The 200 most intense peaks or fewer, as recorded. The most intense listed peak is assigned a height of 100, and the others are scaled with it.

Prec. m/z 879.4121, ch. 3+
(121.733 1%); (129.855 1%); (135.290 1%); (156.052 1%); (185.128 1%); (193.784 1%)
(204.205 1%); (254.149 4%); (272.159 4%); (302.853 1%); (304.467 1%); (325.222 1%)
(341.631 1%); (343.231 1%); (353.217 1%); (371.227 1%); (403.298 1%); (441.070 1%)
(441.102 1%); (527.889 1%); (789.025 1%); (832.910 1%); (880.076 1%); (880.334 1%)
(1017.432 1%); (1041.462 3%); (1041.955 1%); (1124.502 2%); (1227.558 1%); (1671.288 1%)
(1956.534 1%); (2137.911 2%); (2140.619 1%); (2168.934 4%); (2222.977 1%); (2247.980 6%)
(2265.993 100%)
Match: LASVPSGGGGGVAVASATSGGGGGGGAPAAESK with a calcium ion in place of two protons (+37.947 Da); the site is not settled, low
Measured neutral mass: 2635.214 Da
Fragment assignments: y_27++ (1041.462), y_28 +S (2168.934), y_29 +P (2265.993), y_30+++ +V (789.025), b_2 +LA (185.128), b_3 +S (272.159), b_4 +V (371.227), y_29-H2O (2247.980), y_29-H2O++ (1124.502), b_3-H2O (254.149), b_4-H2O (353.217), a_4 (343.231), y_27++ 13C (1041.955)

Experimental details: Sample origin: Arabidopsis thaliana. Soluble leaf proteins immunoprecipitated with anti-YFP µMACS beads; TCA precipitation, microwave trypsin digestion, optional Phoenix cleanup; nanoAcquity C18 90-min gradient, Q Exactive DDA top12 HCD; MaxQuant. Sample conditions: strain: Col-0; extract: anti-YFP co-immunoprecipitate. Proteins were digested with trypsin. Source instrument: Q Exactive. Fragment m/z values are singly charged equivalents where a charge could be assigned, and as recorded otherwise.